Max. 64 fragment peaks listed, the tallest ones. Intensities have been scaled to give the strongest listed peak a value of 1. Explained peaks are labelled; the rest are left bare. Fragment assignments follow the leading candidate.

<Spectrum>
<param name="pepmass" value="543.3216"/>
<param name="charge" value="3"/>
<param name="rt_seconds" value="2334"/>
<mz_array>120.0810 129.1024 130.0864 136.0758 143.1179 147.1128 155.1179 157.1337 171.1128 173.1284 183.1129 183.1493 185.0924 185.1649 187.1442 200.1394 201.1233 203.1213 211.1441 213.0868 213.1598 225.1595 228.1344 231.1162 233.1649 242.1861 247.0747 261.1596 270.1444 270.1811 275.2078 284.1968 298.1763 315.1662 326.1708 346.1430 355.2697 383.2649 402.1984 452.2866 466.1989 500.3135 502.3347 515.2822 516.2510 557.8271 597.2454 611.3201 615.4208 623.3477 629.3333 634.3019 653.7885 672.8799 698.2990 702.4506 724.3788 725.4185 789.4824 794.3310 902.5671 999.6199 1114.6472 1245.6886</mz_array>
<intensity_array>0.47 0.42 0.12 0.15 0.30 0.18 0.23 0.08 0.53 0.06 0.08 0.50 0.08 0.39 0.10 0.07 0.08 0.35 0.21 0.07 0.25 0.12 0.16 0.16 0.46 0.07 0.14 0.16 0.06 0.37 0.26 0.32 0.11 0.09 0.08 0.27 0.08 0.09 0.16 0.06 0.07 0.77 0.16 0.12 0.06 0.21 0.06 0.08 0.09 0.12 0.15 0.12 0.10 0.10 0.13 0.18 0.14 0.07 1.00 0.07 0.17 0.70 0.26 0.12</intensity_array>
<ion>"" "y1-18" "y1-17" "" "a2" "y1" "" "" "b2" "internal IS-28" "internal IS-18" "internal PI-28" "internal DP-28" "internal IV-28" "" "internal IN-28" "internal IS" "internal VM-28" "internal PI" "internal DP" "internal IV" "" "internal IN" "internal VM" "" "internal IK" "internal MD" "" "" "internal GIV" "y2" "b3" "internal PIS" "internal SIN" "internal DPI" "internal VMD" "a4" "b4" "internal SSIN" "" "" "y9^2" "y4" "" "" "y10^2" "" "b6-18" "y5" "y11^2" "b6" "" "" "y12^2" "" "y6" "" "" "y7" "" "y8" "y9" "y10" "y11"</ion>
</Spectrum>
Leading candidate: LGIVMDPISSINIKK - 0.99
Mods: none
Monoisotopic mass: 1626.9379 Da
Error: +3.1 ppm
Share of listed intensity explained: 78%
Cleavages seen: 12 of 14
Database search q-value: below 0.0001
Observed mass: 1626.943 Da
Order not shown by the fragments: L1-G2, N12-I13

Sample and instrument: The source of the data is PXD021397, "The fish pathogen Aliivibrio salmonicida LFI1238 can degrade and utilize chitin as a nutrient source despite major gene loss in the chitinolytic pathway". Source organism: Aliivibrio salmonicida LFI1238. Experimental condition: strain: LFI1238; medium: minimal medium with 1% beta-chitin as sole carbon source; time: mid-exponential phase. Protein digestion was performed with trypsin. Precursors were fragmented using HCD; instrument: Q Exactive.